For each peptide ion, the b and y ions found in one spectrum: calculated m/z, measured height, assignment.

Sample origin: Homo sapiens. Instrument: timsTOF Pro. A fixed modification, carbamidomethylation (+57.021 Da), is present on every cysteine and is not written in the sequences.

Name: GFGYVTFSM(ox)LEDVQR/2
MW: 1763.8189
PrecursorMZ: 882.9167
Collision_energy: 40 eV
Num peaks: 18
262.119 773 b(3)
303.178 333 y(2)
402.246 232 y(3)
425.182 521 b(4)
517.273 999 y(4)
524.250 654 b(5)
625.298 704 b(6)
646.315 817 y(5)
759.400 358 y(6)
772.366 176 b(7)
859.398 415 b(8)
906.435 270 y(7)
993.467 741 y(8)
1006.434 145 b(9)
1119.518 258 b(10)
1140.535 446 y(9)
1241.583 377 y(10)
1340.651 434 y(11)

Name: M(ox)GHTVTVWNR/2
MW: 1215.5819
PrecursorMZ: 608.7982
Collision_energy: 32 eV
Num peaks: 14
289.162 465 y(2)
342.123 256 b(3)
443.171 418 b(4)
475.241 339 y(3)
542.239 288 b(5)
574.310 469 y(4)
643.287 195 b(6)
675.357 739 y(5)
742.355 325 b(7)
774.426 846 y(6)
875.473 999 y(7)
1012.532 116 y(8)
1042.478 223 b(9)
1069.554 163 y(9)

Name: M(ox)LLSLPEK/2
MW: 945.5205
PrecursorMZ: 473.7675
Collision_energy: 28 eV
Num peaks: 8
261.127 447 b(2)
373.208 999 y(3)
374.211 247 b(3)
486.292 552 y(4)
573.324 799 y(5)
574.327 329 b(5)
686.408 447 y(6)
799.492 411 y(7)

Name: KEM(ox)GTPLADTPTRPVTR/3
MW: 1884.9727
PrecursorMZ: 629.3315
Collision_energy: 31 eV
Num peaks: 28
276.167 201 y(2)
330.655 265 b(6) 2+
405.180 58 b(3)
413.748 221 y(7) 2+
462.202 64 b(4)
464.272 999 y(8) 2+
472.288 143 y(4)
521.786 149 y(9) 2+
557.304 469 y(10) 2+
563.249 215 b(5)
579.279 137 b(11) 2+
629.803 268 b(12) 2+
660.302 61 b(6)
662.373 585 y(12) 2+
712.896 320 y(13) 2+
741.407 326 y(14) 2+
773.386 215 b(7)
805.914 184 b(15) 2+
814.925 224 y(15) 2+
826.489 64 y(7)
856.438 195 b(16) 2+
879.446 478 y(16) 2+
927.537 166 y(8)
959.450 218 b(9)
1042.564 189 y(9)
1060.498 143 b(10)
1113.601 61 y(10)
1226.685 151 y(11)

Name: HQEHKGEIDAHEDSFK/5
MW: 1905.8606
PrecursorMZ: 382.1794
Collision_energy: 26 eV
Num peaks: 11
266.125 686 b(2)
294.181 695 y(2)
313.145 999 y(5) 2+
381.213 217 y(3)
395.167 426 b(3)
423.696 513 b(7) 2+
496.240 539 y(4)
531.249 417 y(9) 2+
532.226 417 b(4)
573.270 739 b(10) 2+
625.283 391 y(5)

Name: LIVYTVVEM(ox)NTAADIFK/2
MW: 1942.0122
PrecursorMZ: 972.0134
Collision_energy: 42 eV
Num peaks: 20
227.175 810 b(2)
294.181 747 y(2)
326.244 484 b(3)
407.265 999 y(3)
489.307 789 b(4)
522.292 778 y(4)
590.355 242 b(5)
593.329 526 y(5)
664.366 315 y(6)
689.423 641 b(6)
765.414 379 y(7)
788.492 599 b(7)
879.457 442 y(8)
917.534 620 b(8)
1026.492 494 y(9)
1064.570 105 b(9)
1155.535 547 y(10)
1254.604 715 y(11)
1353.672 221 y(12)
1421.734 284 b(13)

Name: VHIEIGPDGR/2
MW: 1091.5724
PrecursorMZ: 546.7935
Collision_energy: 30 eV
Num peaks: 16
232.140 74 y(2)
237.135 491 b(2)
347.167 19 y(3)
350.219 263 b(3)
444.220 105 y(4)
479.261 306 b(4)
501.242 455 y(5)
592.345 77 b(5)
614.326 468 y(6)
649.367 52 b(6)
743.368 866 y(7)
746.420 20 b(7)
856.452 999 y(8)
861.446 38 b(8)
918.468 8 b(9)
993.511 14 y(9)

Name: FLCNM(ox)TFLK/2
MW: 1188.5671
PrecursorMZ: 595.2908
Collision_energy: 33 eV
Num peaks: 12
260.197 492 y(2)
261.160 484 b(2)
407.265 235 y(3)
421.190 272 b(3)
508.313 424 y(4)
655.348 83 y(5)
769.391 477 y(6)
783.316 477 b(6)
929.422 999 y(7)
930.385 212 b(7)
1042.506 325 y(8)
1043.469 83 b(8)

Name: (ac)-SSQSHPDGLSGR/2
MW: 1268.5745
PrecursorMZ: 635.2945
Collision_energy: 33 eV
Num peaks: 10
319.172 554 y(3)
432.173 472 b(4)
489.278 137 y(5)
569.231 445 b(5)
604.305 547 y(6)
701.358 999 y(7)
781.311 315 b(7)
838.333 171 b(8)
838.417 171 y(8)
925.449 68 y(9)

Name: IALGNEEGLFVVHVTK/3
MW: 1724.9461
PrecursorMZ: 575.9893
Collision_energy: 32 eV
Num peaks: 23
242.648 454 y(4) 2+
248.160 726 y(2)
347.229 647 y(3)
415.250 522 y(7) 2+
484.288 528 y(4)
500.303 182 y(9) 2+
583.356 676 y(5)
598.320 488 b(6)
682.425 999 y(6)
686.367 312 y(12) 2+
690.370 187 b(13) 2+
714.878 375 y(13) 2+
727.362 165 b(7)
771.420 358 y(14) 2+
784.384 335 b(8)
806.938 375 y(15) 2+
829.493 392 y(7)
897.468 227 b(9)
942.577 125 y(8)
999.599 919 y(9)
1128.641 295 y(10)
1257.684 62 y(11)
1371.727 238 y(12)

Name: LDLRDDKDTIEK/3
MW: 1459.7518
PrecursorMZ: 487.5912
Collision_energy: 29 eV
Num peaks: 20
276.155 529 y(2)
389.239 199 y(3)
424.722 326 y(7) 2+
486.243 657 b(8) 2+
490.287 287 y(4)
498.303 183 b(4)
536.767 394 b(9) 2+
560.286 302 y(9) 2+
593.309 318 b(10) 2+
605.314 438 y(5)
613.330 800 b(5)
616.828 454 y(10) 2+
674.341 999 y(11) 2+
728.357 299 b(6)
733.409 239 y(6)
848.436 159 y(7)
856.452 207 b(7)
963.463 100 y(8)
971.479 40 b(8)
1072.527 96 b(9)

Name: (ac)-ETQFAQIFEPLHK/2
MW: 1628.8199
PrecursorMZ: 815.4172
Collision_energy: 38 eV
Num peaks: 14
273.108 409 b(2)
284.172 539 y(2)
401.167 999 b(3)
494.309 934 y(4)
548.235 889 b(4)
619.272 474 b(5)
623.351 999 y(5)
747.331 578 b(6)
770.420 279 y(6)
860.415 428 b(7)
883.504 500 y(7)
1011.562 169 y(8)
1082.599 272 y(9)
1229.668 493 y(10)

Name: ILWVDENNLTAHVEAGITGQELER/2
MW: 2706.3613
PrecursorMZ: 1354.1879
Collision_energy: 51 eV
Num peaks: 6
413.255 430 b(3)
417.246 584 y(3)
832.416 476 y(7)
984.479 338 b(8)
1202.601 645 y(11)
1301.670 999 y(12)

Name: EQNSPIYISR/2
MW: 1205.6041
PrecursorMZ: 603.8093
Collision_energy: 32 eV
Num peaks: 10
258.108 476 b(2)
262.151 729 y(2)
372.151 579 b(3)
375.235 706 y(3)
459.183 428 b(4)
538.298 523 y(4)
651.382 491 y(5)
748.435 999 y(6)
835.467 460 y(7)
949.510 190 y(8)